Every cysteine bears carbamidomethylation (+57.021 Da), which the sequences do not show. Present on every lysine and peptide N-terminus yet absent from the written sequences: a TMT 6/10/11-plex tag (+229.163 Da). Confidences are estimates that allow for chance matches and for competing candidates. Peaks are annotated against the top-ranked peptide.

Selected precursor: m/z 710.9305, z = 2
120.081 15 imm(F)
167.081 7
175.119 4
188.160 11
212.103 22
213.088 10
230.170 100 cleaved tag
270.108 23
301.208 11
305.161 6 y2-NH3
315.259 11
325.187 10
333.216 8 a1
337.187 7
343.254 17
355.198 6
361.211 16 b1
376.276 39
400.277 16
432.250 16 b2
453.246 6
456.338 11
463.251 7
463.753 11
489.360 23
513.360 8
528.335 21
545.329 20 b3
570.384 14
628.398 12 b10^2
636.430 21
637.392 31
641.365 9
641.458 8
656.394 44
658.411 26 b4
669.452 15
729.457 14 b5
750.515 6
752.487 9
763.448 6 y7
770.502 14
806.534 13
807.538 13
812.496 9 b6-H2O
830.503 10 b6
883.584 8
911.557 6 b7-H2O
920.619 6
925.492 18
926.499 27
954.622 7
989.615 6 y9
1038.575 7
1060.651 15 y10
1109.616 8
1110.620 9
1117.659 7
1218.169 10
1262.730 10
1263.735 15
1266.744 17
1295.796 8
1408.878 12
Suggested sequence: MALLATVLGRF - 0.99
PTMs: only the fixed ones
Precursor error: -0.7 ppm
Matched intensity: 31%
Backbone bonds with an ion: 7 of 10
Protein match: Multifunctional protein CAD (CAD, P27708)
Stretches of unproven order: V7-R10
Probably mixed in: AVQQPDGLAVLGIFLK/3 at m/z 709.77, with y1 376.276, b2 400.277, y2 489.360, b3 528.335, y3 636.430, b4 656.394, y5 806.534, b7 925.492, b8 1038.575, b9 1109.616

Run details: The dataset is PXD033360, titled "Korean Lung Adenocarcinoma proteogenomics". This sample is of Homo sapiens origin. Enzymatic digestion was performed using trypsin. For these measurements the instrument was Q Exactive and fragmentation was done by HCD.